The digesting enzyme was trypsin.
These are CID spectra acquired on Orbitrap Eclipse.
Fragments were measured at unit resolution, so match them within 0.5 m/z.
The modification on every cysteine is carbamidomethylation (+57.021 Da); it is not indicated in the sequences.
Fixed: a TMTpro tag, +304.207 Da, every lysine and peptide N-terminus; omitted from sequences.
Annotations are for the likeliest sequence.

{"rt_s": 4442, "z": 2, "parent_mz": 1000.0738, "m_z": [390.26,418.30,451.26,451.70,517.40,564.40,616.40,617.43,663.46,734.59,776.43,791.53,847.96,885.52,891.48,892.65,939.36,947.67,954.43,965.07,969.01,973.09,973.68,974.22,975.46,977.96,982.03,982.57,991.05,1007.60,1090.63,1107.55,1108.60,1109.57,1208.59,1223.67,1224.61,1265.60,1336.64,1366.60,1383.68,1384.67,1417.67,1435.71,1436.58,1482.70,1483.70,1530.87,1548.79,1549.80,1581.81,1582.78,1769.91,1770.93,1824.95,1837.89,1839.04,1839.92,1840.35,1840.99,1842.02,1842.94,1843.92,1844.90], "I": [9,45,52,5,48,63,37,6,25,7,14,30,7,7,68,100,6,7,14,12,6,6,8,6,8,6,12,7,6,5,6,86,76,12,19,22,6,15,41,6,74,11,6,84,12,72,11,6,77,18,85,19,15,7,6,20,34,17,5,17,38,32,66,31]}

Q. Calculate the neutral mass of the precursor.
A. Neutral mass: 1998.133 Da; formula: (m/z − 1.00728) × 2.

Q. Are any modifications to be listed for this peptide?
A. No modifications to list.

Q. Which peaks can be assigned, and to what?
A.
892.65 → y(6)
1107.55 → b(7)
1581.81 → y(12)
1435.71 → b(11)
1548.79 → b(12)
1108.60 → y(8)
1383.68 → y(10)
1482.70 → y(11)
891.48 → b(5)
564.40 → y(2)
451.26 → y(1)
517.40 → b(2)
418.30 → b(1)
1336.64 → b(10)
616.40 → b(3)
791.53 → y(5)
663.46 → y(3)
1223.67 → y(9)
1208.59 → b(8)
1582.78 → y(12) iso1
1549.80 → b(12) iso1
1265.60 → b(9)
776.43 → b(4)
1109.57 → y(8) iso1
1436.58 → b(11) iso1
1483.70 → y(11) iso1
1384.67 → y(10) iso1
390.26 → a(1)
975.46 → b(6)-NH3
734.59 → y(4)
1224.61 → y(9) iso1
1530.87 → b(12)-H2O
1366.60 → y(10)-NH3
617.43 → b(3) iso1
991.05 → p-H2O++
1417.67 → b(11)-H2O
1090.63 → y(8)-H2O
1007.60 → y(7)

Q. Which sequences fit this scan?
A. IVVCDTDTGAVLK
Match probability: 99%

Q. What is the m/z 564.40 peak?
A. m/z 564.40: y(2), the last 2 residues (LK), charge 1+.

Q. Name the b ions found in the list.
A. b1, b2, b3, b4, b5, b7, b8, b9, b10, b11 and b12.

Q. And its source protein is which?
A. Xylulose kinase (KY5_2521, A0A291Q752), residues 16 to 28.